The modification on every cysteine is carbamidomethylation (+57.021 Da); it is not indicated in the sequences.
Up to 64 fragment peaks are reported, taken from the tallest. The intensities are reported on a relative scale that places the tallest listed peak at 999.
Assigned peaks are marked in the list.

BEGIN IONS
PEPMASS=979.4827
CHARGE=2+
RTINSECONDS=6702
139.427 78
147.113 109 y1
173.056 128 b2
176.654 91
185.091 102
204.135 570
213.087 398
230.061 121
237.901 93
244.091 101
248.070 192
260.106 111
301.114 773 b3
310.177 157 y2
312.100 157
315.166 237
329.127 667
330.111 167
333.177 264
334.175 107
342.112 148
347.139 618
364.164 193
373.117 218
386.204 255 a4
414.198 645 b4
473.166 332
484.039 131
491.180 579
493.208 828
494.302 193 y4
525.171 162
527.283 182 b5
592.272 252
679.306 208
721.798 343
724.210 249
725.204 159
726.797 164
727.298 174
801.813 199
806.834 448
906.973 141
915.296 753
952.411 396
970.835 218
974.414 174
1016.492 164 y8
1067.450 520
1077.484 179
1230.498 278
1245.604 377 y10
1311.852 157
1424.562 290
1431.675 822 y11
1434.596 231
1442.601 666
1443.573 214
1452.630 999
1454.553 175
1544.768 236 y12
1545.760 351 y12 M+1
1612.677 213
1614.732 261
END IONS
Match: GDQLIWTQTYEEALYK 99%
Calculated monoisotopic mass: 1956.9469 Da
Intensity explained: 23%
Precursor neutral mass: 1956.951 Da
Cleavage: one end was not made by the enzyme
Order taken from the database: G1-D2, T7-Q8, T9-E12, A13-L14

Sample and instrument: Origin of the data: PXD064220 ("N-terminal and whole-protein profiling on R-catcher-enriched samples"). In terms of species, the sample is from Homo sapiens. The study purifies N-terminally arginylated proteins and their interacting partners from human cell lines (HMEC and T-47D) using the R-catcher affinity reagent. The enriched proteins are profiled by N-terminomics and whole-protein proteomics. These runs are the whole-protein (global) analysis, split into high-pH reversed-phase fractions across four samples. Sample details: material: cell line lysate, R-catcher-enriched proteins; treatment: R-catcher pull-down (N-terminal arginylation binder); extract: whole-protein tryptic digest, high-pH RPLC fractionated; fraction: high-pH fraction 04. Proteolytic enzyme: trypsin. Data were collected with HCD fragmentation on Q Exactive.